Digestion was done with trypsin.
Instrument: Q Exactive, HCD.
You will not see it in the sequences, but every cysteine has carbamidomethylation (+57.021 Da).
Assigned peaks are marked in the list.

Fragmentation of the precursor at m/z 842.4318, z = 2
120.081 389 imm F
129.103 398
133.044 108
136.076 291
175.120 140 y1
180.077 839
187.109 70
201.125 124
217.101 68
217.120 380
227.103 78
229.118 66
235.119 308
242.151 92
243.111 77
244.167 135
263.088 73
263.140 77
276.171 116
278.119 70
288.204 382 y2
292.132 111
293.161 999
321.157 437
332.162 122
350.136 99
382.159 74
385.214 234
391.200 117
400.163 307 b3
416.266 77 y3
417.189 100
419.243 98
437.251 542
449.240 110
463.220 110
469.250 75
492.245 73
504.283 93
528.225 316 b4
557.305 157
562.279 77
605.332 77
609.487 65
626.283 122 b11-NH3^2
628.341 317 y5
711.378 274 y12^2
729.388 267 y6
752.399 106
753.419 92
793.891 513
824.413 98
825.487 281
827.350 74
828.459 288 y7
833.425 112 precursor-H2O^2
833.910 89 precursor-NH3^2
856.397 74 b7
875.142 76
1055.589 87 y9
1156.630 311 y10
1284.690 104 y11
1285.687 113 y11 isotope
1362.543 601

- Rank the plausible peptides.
  DFHQTNIVTPDQIR (99%)